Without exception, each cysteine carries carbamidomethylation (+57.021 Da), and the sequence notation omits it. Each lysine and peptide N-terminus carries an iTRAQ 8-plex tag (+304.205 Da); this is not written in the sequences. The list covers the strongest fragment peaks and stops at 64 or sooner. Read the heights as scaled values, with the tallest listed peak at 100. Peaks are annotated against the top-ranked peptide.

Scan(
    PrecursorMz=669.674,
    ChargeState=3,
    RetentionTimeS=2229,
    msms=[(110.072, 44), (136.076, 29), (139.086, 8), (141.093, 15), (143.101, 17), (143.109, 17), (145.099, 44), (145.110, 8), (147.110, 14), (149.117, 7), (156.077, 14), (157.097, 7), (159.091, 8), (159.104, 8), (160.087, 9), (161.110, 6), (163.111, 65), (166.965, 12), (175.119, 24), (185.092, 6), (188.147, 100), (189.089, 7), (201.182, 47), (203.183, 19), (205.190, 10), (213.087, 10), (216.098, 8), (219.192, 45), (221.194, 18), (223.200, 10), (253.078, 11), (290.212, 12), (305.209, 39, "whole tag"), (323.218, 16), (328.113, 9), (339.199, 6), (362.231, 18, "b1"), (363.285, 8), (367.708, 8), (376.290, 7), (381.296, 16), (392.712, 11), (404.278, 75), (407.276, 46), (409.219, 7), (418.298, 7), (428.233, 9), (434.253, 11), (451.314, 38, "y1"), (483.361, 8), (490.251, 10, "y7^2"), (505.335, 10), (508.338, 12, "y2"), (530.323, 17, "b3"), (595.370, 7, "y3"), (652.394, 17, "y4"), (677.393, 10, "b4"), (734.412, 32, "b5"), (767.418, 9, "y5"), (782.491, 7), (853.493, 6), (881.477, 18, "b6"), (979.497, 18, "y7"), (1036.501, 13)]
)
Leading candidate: GPAFGFM[+15.9949]PDDGSGK 99%
Mods: oxidation on M7; Calculated monoisotopic mass: 2006.0029 Da; Share of listed intensity explained: 21%; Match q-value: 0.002; From protein: Gelsolin (C7M84_011321, A0A3R7MUZ7); Protein's organism: Penaeus vannamei; Peptide ends: one end was not made by the enzyme

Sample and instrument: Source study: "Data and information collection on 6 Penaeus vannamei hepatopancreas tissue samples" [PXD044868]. Sample from Penaeus vannamei. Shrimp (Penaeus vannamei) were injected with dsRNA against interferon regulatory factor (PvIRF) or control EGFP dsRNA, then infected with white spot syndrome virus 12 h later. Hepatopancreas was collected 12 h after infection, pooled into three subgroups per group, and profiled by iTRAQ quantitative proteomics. Sample details: material: hepatopancreas; treatment: white spot syndrome virus infection; time: 12 h post infection. The digestion used trypsin. Mass spectrometer: Q Exactive HF.